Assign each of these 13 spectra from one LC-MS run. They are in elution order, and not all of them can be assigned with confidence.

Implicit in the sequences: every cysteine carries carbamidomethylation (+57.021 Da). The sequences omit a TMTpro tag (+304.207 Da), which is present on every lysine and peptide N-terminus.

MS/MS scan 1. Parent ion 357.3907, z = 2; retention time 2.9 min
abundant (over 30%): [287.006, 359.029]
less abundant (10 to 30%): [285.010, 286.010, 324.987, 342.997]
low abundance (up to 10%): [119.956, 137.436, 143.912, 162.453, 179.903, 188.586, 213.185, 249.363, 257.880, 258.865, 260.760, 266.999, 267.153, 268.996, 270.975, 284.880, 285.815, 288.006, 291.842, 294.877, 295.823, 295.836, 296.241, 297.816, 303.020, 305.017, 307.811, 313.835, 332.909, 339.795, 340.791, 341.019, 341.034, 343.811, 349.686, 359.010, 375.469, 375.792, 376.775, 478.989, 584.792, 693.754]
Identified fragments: -
Top hit: unidentified

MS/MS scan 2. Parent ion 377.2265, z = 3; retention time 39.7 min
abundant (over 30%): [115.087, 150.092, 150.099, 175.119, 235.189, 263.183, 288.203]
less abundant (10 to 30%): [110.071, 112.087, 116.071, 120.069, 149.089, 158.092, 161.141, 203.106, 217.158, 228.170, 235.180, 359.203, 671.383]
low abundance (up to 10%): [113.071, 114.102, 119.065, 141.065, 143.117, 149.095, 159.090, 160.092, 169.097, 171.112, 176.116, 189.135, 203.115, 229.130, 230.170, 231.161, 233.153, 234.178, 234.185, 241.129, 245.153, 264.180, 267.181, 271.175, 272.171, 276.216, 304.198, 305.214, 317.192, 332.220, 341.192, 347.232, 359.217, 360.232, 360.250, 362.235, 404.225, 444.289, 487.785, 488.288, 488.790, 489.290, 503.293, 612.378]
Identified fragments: 175.119 y1+, 671.383 y7+, 158.092 y1-NH3+, 112.087 imm R-NH3, 305.214 whole tag, 503.293 y5+, 362.235 b1+
Top hit: GPPALGASR [25%]; else GPGVRPSR [5%]

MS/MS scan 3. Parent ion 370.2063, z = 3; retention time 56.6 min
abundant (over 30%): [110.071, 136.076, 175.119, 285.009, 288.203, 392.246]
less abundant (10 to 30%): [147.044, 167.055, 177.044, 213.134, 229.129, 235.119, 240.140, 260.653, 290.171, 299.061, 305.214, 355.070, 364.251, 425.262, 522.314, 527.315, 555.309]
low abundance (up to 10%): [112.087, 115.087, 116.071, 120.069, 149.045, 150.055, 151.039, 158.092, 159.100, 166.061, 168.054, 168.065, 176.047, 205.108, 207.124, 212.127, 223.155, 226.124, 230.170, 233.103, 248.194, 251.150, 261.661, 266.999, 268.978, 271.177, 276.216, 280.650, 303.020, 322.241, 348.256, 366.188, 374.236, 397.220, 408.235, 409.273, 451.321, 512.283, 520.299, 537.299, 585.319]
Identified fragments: -
Top hit: unknown

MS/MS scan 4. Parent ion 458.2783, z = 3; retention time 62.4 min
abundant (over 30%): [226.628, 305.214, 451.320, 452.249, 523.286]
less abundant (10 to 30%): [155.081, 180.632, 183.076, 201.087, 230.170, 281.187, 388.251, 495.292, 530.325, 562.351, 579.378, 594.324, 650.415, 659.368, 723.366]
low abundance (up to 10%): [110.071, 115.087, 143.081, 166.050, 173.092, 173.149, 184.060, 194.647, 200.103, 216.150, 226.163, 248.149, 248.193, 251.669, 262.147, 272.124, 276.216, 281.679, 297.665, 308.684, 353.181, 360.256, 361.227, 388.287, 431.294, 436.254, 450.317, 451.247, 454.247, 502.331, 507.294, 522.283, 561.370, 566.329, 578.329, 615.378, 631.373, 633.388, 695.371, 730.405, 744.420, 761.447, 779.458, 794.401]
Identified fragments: 523.286 b2+, 451.320 y1+, 305.214 whole tag, 594.324 b3+, 495.292 a2+, 226.163 y1++, 566.329 a3+, 695.371 b4+, 436.254 b1+
Top hit: MSATRAK [45%]
Further peaks fit a co-eluting peptide: M(+15.99)AAEAQK, charge 3, m/z 458.26; its peaks: 579.378 y2+, 650.415 y3+, 723.366 b4+, 779.458 y4+, 794.401 b5+

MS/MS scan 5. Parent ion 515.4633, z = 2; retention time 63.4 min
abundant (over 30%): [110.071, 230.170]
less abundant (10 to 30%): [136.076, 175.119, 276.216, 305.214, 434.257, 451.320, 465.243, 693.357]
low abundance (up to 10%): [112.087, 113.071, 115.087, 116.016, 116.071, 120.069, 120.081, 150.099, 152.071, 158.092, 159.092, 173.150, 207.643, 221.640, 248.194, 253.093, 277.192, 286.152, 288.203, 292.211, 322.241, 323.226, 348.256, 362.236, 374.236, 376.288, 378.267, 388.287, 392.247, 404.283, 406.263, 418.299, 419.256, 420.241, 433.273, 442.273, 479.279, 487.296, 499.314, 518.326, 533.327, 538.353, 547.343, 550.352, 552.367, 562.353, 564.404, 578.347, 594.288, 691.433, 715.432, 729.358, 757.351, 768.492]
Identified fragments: -
Top hit: unassigned

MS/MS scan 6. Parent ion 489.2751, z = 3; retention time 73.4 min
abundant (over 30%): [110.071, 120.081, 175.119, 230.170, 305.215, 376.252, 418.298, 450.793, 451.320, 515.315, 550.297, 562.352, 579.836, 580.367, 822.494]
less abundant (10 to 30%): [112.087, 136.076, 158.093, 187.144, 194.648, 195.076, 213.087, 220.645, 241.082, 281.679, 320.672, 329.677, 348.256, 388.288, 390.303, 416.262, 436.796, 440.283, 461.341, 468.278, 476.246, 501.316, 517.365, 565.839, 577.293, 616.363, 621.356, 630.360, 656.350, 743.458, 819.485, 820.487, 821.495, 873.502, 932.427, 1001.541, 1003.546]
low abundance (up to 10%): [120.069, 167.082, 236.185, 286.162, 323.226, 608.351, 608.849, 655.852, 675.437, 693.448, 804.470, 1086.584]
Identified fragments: 175.119 y1+, 305.215 whole tag, 418.298 b1+, 158.093 y1-NH3+, 517.365 b2+, 112.087 imm R-NH3, 390.303 a1+, 932.427 y8-NH3+, 675.437 b4+
Top hit: LVASMEEARR [65%]

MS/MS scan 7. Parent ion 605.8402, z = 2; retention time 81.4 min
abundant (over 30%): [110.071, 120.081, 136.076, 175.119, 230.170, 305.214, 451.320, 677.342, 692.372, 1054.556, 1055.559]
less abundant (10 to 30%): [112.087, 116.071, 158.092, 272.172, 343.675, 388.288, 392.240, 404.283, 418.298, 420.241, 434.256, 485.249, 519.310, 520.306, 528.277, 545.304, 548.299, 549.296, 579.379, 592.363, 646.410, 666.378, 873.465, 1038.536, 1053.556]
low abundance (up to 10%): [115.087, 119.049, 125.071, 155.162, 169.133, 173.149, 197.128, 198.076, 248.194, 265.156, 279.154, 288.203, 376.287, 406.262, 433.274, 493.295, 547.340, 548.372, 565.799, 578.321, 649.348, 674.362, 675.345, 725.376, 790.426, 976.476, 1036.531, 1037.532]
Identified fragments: 692.372 y6+, 175.119 y1+, 305.214 whole tag, 120.081 imm F, 519.310 b2+, 158.092 y1-NH3+, 666.378 b3+, 404.283 b1+, 112.087 imm R-NH3, 545.304 y5+, 528.277 y5-NH3+, 675.345 y6-NH3+, 674.362 y6-H2O+, 376.287 a1+
Top hit: VDFPSSVR [55%]

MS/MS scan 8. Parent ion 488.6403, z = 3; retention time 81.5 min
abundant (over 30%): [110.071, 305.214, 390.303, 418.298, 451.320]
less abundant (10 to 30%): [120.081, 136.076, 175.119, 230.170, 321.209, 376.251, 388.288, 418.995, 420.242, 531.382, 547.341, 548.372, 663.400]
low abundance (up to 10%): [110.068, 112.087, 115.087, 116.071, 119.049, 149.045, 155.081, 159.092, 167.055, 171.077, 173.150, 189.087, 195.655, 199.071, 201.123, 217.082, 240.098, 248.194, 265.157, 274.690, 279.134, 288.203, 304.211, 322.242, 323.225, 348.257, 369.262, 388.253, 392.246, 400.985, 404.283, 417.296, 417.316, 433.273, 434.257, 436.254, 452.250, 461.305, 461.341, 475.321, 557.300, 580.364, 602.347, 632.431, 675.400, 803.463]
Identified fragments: 418.298 b1+, 305.214 whole tag, 451.320 y1+, 390.303 a1+, 547.341 b2+, 548.372 y2+, 675.400 b3+, 274.690 y2++, 803.463 b4+
Top hit: IEQQLPK [80%]

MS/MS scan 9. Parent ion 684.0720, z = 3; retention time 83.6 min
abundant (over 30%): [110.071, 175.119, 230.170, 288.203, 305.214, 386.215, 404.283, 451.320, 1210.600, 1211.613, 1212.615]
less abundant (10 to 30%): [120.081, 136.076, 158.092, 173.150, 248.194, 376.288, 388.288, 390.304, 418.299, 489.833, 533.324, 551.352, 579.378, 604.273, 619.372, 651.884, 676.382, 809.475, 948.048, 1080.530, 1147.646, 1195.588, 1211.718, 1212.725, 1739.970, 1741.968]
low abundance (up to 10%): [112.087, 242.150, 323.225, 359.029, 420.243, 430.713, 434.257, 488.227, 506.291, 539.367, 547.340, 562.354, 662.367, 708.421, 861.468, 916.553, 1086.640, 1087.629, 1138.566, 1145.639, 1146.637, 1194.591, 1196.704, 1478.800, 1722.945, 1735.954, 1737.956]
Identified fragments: 305.214 whole tag, 451.320 y1+, 418.299 b1+, 390.304 a1+, 533.324 b2+, 579.378 y2+, 809.475 y4+, 120.081 imm F, 708.421 y3+, 662.367 b3+, 562.354 y2-NH3+
Top hit: IDEFKTEQK [90%]
Mods: only the fixed ones; Theoretical neutral mass: 2049.1928 Da; Precursor error: +0.7 ppm; Protein: Isoform 6 of Titin (TTN, Q8WZ42-6); Position in protein: 3916-3924; Order taken from the database: F4-K5

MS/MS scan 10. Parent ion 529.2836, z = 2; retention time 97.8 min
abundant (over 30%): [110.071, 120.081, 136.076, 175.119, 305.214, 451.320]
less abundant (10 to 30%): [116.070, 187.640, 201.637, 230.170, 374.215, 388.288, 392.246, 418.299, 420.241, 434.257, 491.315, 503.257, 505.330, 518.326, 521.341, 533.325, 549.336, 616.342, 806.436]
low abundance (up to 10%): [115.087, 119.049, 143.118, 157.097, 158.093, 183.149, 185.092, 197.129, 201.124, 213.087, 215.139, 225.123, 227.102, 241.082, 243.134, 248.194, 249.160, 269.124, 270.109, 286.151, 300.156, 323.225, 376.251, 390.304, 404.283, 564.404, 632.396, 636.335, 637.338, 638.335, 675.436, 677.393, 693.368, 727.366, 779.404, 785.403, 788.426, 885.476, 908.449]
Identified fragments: -
Top hit: no reliable match

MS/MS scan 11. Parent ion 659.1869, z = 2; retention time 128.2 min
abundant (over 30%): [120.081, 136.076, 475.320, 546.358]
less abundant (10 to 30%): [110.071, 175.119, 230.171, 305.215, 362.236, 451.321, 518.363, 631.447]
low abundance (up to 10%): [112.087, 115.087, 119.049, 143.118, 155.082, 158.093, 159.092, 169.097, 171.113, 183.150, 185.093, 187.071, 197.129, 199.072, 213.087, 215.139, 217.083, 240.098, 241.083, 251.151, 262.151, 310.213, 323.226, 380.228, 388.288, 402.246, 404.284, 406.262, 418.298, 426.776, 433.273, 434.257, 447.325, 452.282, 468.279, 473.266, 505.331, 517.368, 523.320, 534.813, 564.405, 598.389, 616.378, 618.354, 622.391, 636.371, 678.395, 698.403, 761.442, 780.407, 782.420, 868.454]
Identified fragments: -
Top hit: no peptide assigned

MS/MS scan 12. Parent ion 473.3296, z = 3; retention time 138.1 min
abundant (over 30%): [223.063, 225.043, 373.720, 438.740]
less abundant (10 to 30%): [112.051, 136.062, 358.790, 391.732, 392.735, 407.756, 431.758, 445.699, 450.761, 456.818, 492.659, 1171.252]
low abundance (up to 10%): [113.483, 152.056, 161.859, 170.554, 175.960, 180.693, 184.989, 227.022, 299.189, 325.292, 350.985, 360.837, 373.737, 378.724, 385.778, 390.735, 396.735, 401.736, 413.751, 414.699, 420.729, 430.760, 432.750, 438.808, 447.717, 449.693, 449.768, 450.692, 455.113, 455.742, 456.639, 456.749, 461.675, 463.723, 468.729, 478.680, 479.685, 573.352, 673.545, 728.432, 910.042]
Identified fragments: -
Top hit: none found

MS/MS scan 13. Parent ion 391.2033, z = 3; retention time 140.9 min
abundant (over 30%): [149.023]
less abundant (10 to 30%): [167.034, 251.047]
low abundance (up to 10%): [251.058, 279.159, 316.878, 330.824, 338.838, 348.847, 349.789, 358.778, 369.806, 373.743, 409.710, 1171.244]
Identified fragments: -
Top hit: unassigned

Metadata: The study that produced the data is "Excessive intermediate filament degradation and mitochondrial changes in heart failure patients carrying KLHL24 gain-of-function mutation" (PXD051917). The analysed material came from Homo sapiens. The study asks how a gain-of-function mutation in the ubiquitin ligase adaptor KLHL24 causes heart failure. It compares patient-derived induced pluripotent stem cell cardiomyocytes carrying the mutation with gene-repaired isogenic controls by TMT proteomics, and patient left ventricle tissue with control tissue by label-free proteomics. The enzyme used for digestion was trypsin. Instrument and fragmentation method: Orbitrap Exploris 480, HCD.